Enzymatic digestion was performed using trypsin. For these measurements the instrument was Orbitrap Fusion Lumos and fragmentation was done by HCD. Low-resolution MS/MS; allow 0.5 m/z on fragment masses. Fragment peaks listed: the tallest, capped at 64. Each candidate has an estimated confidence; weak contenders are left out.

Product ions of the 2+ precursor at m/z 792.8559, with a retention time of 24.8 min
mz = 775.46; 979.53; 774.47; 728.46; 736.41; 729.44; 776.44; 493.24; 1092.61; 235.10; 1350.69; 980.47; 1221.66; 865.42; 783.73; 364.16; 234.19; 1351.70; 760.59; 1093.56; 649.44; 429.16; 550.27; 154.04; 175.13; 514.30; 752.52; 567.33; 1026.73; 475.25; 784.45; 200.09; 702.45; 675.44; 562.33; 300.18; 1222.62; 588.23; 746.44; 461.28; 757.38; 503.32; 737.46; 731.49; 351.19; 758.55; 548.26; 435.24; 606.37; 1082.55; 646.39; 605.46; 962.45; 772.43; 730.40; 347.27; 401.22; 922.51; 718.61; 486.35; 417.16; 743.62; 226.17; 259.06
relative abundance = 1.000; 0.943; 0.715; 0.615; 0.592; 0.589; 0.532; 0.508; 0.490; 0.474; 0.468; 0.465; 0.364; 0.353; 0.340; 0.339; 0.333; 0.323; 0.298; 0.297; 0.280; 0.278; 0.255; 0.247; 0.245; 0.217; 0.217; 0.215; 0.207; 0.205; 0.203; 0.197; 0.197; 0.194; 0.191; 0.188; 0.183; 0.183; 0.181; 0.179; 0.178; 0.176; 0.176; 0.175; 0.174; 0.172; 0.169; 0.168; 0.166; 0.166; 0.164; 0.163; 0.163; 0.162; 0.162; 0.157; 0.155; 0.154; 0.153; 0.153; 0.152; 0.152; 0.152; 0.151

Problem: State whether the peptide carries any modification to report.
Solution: Yes, it has oxidation on M2.

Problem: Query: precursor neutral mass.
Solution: 1583.697 Da. Working: subtract the proton mass 1.00728 from the m/z, then multiply by 2.

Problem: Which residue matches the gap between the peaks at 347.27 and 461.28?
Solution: A residue mass of 114.04, that of asparagine (N), matches the observed gap of 114.01.

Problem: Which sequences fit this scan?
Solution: SM(+15.99)EEINESSTNISK
Probability correct: 99%
Other contenders: n/a

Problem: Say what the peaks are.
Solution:
- y2, 234.19
- b2, 235.10
- y3, 347.27
- b3, 364.16
- y4, 461.28
- b4-18, 475.25
- b4, 493.24
- y5, 562.33
- b5-18, 588.23
- b5, 606.37
- y6, 649.44
- b6-18, 702.45
- y7, 736.41
- y7 isotope, 737.46
- p-18^2, 783.73
- y8, 865.42
- y9-17, 962.45
- y9, 979.53
- y9 isotope, 980.47
- y10, 1092.61
- y10 isotope, 1093.56
- y11, 1221.66
- y11 isotope, 1222.62
- y12, 1350.69

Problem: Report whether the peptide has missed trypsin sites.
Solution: No missed sites.

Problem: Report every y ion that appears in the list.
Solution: y2, y3, y4, y5, y6, y7, y8, y9, y10, y11 and y12.

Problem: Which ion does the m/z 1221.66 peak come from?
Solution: The peak at m/z 1221.66 comes from y11, that is, the last 11 residues (EINESSTNISK), charge 1+.

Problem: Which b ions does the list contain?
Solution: b2, b3, b4 and b5.